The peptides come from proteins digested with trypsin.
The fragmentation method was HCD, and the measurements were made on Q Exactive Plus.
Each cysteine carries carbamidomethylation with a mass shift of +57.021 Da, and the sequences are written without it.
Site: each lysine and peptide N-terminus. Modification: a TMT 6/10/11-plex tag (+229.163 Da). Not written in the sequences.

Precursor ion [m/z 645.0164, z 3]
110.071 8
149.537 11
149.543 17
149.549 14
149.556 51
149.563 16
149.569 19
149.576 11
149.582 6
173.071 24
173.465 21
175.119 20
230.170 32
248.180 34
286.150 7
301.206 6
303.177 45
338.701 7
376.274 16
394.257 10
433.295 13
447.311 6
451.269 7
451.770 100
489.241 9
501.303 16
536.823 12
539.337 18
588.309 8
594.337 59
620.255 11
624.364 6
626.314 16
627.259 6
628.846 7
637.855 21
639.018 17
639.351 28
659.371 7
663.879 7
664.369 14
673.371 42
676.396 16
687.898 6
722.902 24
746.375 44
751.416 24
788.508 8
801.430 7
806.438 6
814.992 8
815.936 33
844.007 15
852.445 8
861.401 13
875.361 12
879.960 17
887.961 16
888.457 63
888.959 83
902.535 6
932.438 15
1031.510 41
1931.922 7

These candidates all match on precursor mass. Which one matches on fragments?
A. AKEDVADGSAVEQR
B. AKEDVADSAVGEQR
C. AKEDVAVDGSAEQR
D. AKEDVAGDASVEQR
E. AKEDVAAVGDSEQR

AKEDVADSAVGEQR, choice B.

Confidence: almost certain, 99%
Marked peaks: 451.770: b4(2+), 594.337: b7(2+), 303.177: y2, 746.375: y7, 673.371: b9(2+), 1031.510: y10, 815.936: b12(2+), 230.170: whole tag, 639.351: precursor-H2O(3+) M+1, 751.416: b11(2+), 722.902: b10(2+), 637.855: b8(2+), 175.119: y1, 639.018: precursor-H2O(3+), 879.960: b13(2+), 501.303: b5(2+), 932.438: y9, 664.369: b9-H2O(2+), 861.401: y8, 536.823: b6(2+), 394.257: b3(2+), 489.241: y4, 588.309: y5, 628.846: b8-H2O(2+), 286.150: y2-NH3, 301.206: b1, 902.535: b4